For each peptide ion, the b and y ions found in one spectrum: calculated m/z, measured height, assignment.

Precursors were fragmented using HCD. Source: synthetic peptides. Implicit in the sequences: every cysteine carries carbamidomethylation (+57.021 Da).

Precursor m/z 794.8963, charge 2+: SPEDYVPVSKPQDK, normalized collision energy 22
429.1616 / 100 b4
487.2511 / 100 y4
592.2249 / 200 b5
691.2933 / 500 b6
898.4993 / 999 y8
997.5677 / 100 y9

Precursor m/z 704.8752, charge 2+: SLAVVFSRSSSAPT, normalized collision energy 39
120.0655 / 20 y1
201.1234 / 759 b2
217.1183 / 999 y2
272.1605 / 719 b3
288.1554 / 30 y3
371.2289 / 180 b4
470.2973 / 30 b5
705.3526 / 60 y7
792.3846 / 140 y8
860.4988 / 30 b8
939.4531 / 260 y9
1034.5629 / 10 b10
1038.5215 / 260 y10
1121.5950 / 70 b11
1137.5898 / 90 y11
1192.6321 / 80 b12
1208.6270 / 80 y12

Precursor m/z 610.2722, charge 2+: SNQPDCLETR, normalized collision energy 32
175.1190 / 200 y1
202.0822 / 200 b2
276.1666 / 90 y2
330.1408 / 110 b3
405.2092 / 90 y3
445.7055 / 80 y7 2+
518.2933 / 70 y4
678.3239 / 170 y5
793.3509 / 100 y6
890.4036 / 999 y7
1018.4622 / 40 y8

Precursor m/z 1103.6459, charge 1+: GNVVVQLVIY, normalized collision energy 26
271.1401 / 150 b3
295.1652 / 80 y2
370.2085 / 200 b4
469.2769 / 210 b5
597.3355 / 190 b6
710.4196 / 759 b7
809.4880 / 999 b8

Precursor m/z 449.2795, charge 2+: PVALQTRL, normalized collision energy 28
132.1019 / 20 y1
197.1284 / 250 b2
268.1656 / 130 b3
381.2496 / 20 b4
383.7321 / 20 b7 2+
389.2507 / 40 y3
517.3093 / 130 y4
630.3933 / 180 y5
701.4304 / 999 y6
800.4988 / 270 y7

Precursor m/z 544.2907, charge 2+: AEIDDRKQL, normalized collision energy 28
201.0870 / 881 b2
260.1605 / 118 y2
314.1711 / 59 b3
330.1954 / 118 y5 2+
387.7089 / 176 y6 2+
444.2509 / 999 y7 2+
478.7434 / 529 b8 2+
508.7722 / 353 y8 2+
659.3835 / 353 y5
774.4105 / 940 y6
828.4210 / 411 b7
887.4945 / 823 y7

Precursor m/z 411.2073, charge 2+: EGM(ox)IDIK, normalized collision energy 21
147.1128 / 314 y1
187.0713 / 11 b2
260.1969 / 707 y2
318.1753 / 112 y5 2+
334.1067 / 34 b3
346.6860 / 45 y6 2+
375.2238 / 999 y3
488.3079 / 348 y4
562.2177 / 34 b5
635.3433 / 45 y5
692.3647 / 34 y6

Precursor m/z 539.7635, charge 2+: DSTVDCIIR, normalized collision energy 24
175.1190 / 110 y1
203.0663 / 100 b2
288.2030 / 90 y2
304.1139 / 90 b3
388.2102 / 30 y6 2+
401.2871 / 40 y3
403.1823 / 50 b4
438.7340 / 160 y7 2+
482.2500 / 20 y8 2+
518.2093 / 30 b5
561.3177 / 170 y4
676.3447 / 999 y5
775.4131 / 340 y6
791.3240 / 20 b7
876.4608 / 210 y7
904.4081 / 20 b8
963.4928 / 20 y8

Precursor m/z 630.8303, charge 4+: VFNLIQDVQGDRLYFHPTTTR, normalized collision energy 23
247.1441 / 240 b2
288.1610 / 27 y5 2+
361.1870 / 200 b3
474.2711 / 120 b4
531.2707 / 13 y13 3+
564.2935 / 53 y14 3+
575.3148 / 80 y5
587.3552 / 53 b5
602.6358 / 80 y15 3+
645.3220 / 506 y16 3+
683.0167 / 839 y17 3+
720.7114 / 293 y18 3+
732.3731 / 27 y12 2+
758.7257 / 999 y19 3+
796.4024 / 27 y13 2+
807.7485 / 200 y20 3+
845.9366 / 27 y14 2+
903.4501 / 53 y15 2+
967.4794 / 93 y16 2+
1024.0214 / 67 y17 2+

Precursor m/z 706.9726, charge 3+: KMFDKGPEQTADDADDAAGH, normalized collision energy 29
156.0768 / 999 y1
213.0982 / 765 y2
260.1427 / 169 b2
284.1353 / 324 y3
355.1725 / 298 y4
407.2112 / 117 b3
467.2286 / 104 b8 2+
470.1994 / 259 y5
522.2381 / 246 b4
529.7047 / 39 y11 2+
531.2579 / 130 b9 2+
581.7817 / 130 b10 2+
585.2263 / 272 y6
617.3002 / 182 b11 2+
650.3331 / 117 b5
656.2634 / 324 y7
674.8137 / 208 b12 2+
732.3272 / 182 b13 2+
735.2924 / 91 y15 2+
767.8458 / 91 b14 2+
771.2904 / 363 y8
799.3399 / 195 y16 2+
825.3593 / 91 b15 2+
856.8533 / 143 y17 2+
882.8727 / 182 b16 2+
886.3173 / 649 y9
918.3912 / 52 b17 2+
930.3876 / 597 y18 2+
933.4499 / 169 b8
953.9098 / 78 b18 2+
957.3544 / 428 y10
982.4205 / 104 b19 2+
995.9078 / 545 y19 2+
1058.4021 / 272 y11
1061.5084 / 78 b9
1186.4607 / 39 y12
1233.5933 / 26 b11